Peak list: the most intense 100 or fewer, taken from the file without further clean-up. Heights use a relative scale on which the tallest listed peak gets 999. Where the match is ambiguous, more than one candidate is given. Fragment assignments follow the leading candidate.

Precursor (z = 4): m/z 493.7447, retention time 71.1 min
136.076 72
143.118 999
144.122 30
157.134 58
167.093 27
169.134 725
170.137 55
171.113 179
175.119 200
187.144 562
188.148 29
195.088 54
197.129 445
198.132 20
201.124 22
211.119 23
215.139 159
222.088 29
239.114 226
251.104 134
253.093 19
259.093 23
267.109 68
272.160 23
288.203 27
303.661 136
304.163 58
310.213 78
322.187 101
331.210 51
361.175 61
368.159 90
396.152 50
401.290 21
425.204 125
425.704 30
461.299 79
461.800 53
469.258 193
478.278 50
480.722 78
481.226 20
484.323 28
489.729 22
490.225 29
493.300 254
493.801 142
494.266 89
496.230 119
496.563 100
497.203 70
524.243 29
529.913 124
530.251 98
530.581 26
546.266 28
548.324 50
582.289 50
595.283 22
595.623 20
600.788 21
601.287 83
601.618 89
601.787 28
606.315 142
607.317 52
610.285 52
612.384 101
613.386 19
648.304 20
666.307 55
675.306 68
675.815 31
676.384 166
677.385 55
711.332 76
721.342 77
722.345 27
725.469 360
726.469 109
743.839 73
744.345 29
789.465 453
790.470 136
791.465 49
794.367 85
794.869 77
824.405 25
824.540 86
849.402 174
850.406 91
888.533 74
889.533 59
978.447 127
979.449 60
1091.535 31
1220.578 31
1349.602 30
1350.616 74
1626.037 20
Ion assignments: {"175.12": "y(1)+", "322.19": "y(2)+", "469.26": "y(3)+", "606.32": "y(4)+", "303.66": "y(4)++", "721.34": "y(5)+", "361.18": "y(5)++", "849.40": "y(7)+", "425.20": "y(7)++", "978.45": "y(8)+", "489.73": "y(8)++", "1091.54": "y(9)+", "546.27": "y(9)++", "1220.58": "y(10)+", "1349.60": "y(11)+", "675.31": "y(11)++", "743.84": "y(12)++", "496.23": "y(12)+++", "794.37": "y(13)++", "529.91": "y(13)+++", "601.29": "y(15)+++", "171.11": "b(2)+", "272.16": "b(3)+", "480.72": "y(8)-H2O++", "666.31": "y(11)-H2O++", "143.12": "a(2)+", "187.14": "int IT-CO", "197.13": "int IT-H2O", "211.12": "int TH-CO", "215.14": "int IT", "239.11": "int TH", "253.09": "int DH", "259.09": "int EE", "267.11": "int HE", "368.16": "int THE", "396.15": "int HEE", "497.20": "int THEE", "144.12": "a(2)+ isotope", "188.15": "int IT-CO isotope", "198.13": "int IT-H2O isotope", "304.16": "y(4)++ isotope", "425.70": "y(7)++ isotope", "481.23": "y(8)-H2O++ isotope", "496.56": "y(12)+++ isotope", "530.25": "y(13)+++ isotope", "530.58": "y(13)+++ 2nd isotope", "601.62": "y(15)+++ isotope", "607.32": "y(4)+ isotope", "722.35": "y(5)+ isotope", "744.35": "y(12)++ isotope", "794.87": "y(13)++ isotope", "850.41": "y(7)+ isotope", "979.45": "y(8)+ isotope"}
Suggested sequence: GITITHEEIEGADHFFR
Reliability: 99%
Other candidates: n/a
Modified residues: none
Chemical formula: C88H130N24O28
Calculated monoisotopic mass: 1970.9486 Da
Bonds covered: 14 of 16
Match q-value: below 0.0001
Protein's organism: Paracoccus denitrificans
Observed mass: 1970.950 Da

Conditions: The sample comes from Paracoccus denitrificans PD1222. Sample conditions: strain: PD1222; material: cells; time: mid-exponential phase; extract: SDS lysate, tryptic peptides (SP3). The digesting enzyme was trypsin. Instrument | Q Exactive.